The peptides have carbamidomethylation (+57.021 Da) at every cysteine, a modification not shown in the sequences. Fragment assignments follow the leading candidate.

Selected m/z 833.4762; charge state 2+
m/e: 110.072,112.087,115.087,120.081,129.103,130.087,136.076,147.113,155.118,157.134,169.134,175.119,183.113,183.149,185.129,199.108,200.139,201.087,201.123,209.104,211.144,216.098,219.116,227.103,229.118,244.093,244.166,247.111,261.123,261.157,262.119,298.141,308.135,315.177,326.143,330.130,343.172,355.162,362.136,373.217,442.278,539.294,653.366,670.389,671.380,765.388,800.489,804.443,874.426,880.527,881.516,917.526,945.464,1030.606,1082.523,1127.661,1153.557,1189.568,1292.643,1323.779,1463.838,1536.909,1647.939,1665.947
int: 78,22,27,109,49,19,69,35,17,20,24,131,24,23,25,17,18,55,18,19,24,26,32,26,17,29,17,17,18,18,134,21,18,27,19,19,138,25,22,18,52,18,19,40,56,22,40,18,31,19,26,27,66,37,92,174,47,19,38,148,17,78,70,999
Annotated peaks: y1 (175.12) | y10 (1127.66) | y12 (1323.78) | y14 (1536.91) | b3 (343.17) | b5 (539.29) | b8 (804.44) | b9 (917.53) | b10 (1030.61) | b3-NH3 (326.14) | a3 (315.18) | prec (1665.95) | Imm-R-NH3 (112.09) | Imm-F (120.08)
Likeliest peptide: EGRPVPPAILSQFVR
Certainty: very strong, 99%
Alternatives: none
Modified residues: none
Mass error: +1.0 ppm
Explained intensity: 54%
Bonds covered: 7 of 14
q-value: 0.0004

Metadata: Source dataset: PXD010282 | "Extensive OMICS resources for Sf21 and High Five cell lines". The study's record names Spodoptera frugiperda and Trichoplusia ni. The sample: strain: Sf21; material: cells; extract: tryptic peptides, high pH reversed-phase prefractionated; method: MaxQuant Andromeda peak list, HCD FTMS. The proteins had been digested by trypsin. Multiply charged fragments may be listed at their singly charged m/z, since the data were charge-deconvoluted.